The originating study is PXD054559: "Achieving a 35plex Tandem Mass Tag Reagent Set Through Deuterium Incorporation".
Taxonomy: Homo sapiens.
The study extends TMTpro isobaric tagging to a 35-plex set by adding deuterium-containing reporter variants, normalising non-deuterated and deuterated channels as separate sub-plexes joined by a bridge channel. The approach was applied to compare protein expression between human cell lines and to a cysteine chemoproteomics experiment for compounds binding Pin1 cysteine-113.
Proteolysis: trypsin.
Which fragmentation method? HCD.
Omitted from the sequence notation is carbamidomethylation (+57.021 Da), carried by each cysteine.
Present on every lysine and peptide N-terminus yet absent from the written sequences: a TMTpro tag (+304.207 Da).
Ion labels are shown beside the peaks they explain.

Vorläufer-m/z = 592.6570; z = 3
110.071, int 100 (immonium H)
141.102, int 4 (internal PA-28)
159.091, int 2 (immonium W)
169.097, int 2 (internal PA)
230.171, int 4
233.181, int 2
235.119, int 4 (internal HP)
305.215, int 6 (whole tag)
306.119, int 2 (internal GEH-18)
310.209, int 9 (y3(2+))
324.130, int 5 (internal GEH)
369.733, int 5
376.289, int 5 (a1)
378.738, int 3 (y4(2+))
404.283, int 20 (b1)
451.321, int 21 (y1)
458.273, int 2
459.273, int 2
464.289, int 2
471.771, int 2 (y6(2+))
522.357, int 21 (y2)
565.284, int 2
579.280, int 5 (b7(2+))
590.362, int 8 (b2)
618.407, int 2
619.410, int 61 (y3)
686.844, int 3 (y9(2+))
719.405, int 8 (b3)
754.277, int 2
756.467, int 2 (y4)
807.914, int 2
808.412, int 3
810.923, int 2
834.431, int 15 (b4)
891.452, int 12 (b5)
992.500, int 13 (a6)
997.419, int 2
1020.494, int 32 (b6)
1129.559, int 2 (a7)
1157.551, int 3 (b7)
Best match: VWEDGEHPAK
Posterior probability: 99%
PTMs: only the fixed ones; Elemental formula: C68[13C]14H124N16[15N]4O23; Calculated monoisotopic mass: 1774.9499 Da; Intensity explained: 92%; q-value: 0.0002; Precursor neutral mass: 1774.949 Da; Residues whose order the peaks leave open: none